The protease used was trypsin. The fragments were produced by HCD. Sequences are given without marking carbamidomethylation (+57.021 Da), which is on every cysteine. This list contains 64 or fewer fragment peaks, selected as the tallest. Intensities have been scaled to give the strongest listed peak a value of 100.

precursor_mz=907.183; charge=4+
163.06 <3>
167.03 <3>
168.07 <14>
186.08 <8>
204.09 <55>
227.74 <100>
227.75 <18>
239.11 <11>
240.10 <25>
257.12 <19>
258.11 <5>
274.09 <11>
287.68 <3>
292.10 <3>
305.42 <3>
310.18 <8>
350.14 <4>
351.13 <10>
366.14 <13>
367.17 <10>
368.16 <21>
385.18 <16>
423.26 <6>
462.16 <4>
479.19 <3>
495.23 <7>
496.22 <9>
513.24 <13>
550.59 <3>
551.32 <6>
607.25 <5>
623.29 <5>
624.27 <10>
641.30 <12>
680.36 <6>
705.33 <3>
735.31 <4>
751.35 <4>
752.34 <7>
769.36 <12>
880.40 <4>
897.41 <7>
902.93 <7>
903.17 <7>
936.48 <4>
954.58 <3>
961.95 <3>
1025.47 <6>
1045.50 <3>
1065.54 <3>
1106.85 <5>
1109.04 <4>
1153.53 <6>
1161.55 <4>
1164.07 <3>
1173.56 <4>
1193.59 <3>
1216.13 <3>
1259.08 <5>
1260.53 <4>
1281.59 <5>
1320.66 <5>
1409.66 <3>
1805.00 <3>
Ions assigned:
- 239.11: b2-H2O
- 240.10: b2-NH3
- 257.12: b2
- 258.11: int QE
- 310.18: y2
- 367.17: b3-H2O
- 368.16: b3-NH3
- 385.18: b3
- 423.26: y3
- 495.23: b4-H2O
- 496.22: b4-NH3
- 513.24: b4
- 551.32: y4
- 623.29: b5-H2O
- 624.27: b5-NH3
- 641.30: b5
- 680.36: y5
- 751.35: b6-H2O
- 752.34: b6-NH3
- 769.36: b6
- 897.41: b7
- 902.93: precursor-NH3(4+)
- 903.17: precursor-NH3(4+) iso1
- 936.48: y7
- 1025.47: b8
- 1109.04: y17(2+)
- 1153.53: b9
- 1281.59: b10
- 1320.66: y10
- 1409.66: b11
Peptide matches:
* QQQQQQQQQQQQQQQQQQQQQQQEQLYK, very strong, 99%
Mods: none | Bond coverage: 16 of 27 | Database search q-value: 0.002 | Measured neutral mass: 3624.703 Da | Peptide ends: one end was not made by the enzyme